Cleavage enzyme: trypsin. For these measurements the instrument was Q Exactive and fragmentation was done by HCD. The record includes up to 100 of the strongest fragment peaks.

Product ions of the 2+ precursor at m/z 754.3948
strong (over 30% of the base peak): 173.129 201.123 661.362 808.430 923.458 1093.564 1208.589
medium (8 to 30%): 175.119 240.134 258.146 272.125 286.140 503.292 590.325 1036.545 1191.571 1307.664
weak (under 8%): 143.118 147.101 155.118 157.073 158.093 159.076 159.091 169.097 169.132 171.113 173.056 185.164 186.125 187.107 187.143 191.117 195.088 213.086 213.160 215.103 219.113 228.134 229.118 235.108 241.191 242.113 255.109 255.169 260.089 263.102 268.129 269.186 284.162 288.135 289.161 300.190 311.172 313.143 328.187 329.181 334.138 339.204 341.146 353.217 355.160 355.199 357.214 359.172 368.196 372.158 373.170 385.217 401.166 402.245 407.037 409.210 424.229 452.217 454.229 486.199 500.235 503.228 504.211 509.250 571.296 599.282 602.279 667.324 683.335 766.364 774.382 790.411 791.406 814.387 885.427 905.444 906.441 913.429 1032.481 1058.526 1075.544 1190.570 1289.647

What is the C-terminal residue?
Arginine (R).

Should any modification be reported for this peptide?
The answer is no.

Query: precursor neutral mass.
1506.775 Da, found by subtracting 1.00728 from the m/z and multiplying the difference by 2.

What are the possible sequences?
SLVDGLDFASTINR
Confidence: highly likely, 90%

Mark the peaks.
173.13 a2; 808.43 y7; 923.46 y8; 201.12 b2; 1208.59 y11; 1093.56 y10; 661.36 y6; 590.33 y5; 175.12 y1; 272.13 VDG internal; 1307.66 y12; 1036.55 y9; 503.29 y4; 286.14 DGL internal; 1191.57 y11-NH3; 401.17 DGLD internal; 215.10 VD internal; 1190.57 y11-H2O; 402.25 y3; 289.16 y2; 454.23 b5-H2O; 191.12 FA-CO internal; 791.41 y7-NH3; 1075.54 y10-H2O; 171.11 GL internal; 159.08 AS internal; 263.10 DF internal; 185.16 LV-CO internal; 385.22 y3-NH3; 143.12 GL-CO internal; 334.14 DFA internal; 219.11 FA internal; 158.09 y1-NH3; 905.44 y8-H2O; 1289.65 y12-H2O; 329.18 TIN internal; 187.11 VD-CO internal; 311.17 TIN-H2O internal; 235.11 DF-CO internal; 213.16 LV internal; 300.19 b3; 229.12 LD internal; 328.19 LVD internal; 228.13 IN internal; 173.06 DG internal

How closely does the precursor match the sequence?
The theoretical value, m/z 754.3912, yields a relative error of +4.8 ppm.

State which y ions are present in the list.
y1, y2, y3, y4, y5, y6, y7, y8, y9, y10, y11 and y12.